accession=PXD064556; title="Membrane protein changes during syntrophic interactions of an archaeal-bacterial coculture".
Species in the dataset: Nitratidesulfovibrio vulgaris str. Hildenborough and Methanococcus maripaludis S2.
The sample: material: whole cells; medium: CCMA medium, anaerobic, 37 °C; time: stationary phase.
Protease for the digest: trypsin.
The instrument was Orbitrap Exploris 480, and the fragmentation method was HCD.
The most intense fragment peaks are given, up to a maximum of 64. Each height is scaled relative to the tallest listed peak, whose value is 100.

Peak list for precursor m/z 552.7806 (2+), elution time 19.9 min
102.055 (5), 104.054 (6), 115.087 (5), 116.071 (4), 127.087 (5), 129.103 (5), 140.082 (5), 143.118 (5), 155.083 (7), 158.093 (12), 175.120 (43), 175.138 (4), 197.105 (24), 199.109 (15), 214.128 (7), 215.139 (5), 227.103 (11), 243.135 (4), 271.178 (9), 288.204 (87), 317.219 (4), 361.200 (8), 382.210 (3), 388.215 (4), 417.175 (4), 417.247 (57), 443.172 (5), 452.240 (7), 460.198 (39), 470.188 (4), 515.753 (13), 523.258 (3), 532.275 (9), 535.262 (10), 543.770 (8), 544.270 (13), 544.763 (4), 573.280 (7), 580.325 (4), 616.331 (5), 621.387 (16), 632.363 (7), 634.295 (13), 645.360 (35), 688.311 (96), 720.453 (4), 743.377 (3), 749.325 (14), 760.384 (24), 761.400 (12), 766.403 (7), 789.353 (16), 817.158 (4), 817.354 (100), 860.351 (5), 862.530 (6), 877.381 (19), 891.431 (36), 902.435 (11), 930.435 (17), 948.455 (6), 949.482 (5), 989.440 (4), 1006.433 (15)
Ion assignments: 817.354: b7; 688.311: b6; 288.204: y2; 417.247: y3; 175.120: y1; 460.198: b4; 891.431: y7; 645.360: y5; 197.105: b2-NH3; 760.384: y6; 930.435: b8; 789.353: a7; 515.753: y8-NH3²⁺; 544.270: precursor-NH3²⁺; 158.093: y1-NH3; 532.275: y4; 271.178: y2-NH3; 543.770: precursor-H2O²⁺; 214.128: b2; 573.280: b5; 104.054: M immonium; 215.139: EL-CO internal; 102.055: E immonium; 443.172: b4-NH3; 243.135: EL internal
Possible sequences:
- GRMDLDELR (very strong, 99%)
PTMs: none
Elemental formula: C44H77N15O16S
Monoisotopic mass: 1103.5393 Da
Mass error: +6.6 ppm
Share of listed intensity explained: 71%
Backbone bonds with an ion: 7 of 8
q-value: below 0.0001
Precursor neutral mass: 1103.547 Da
Order not fixed by the main ion series: G1-R2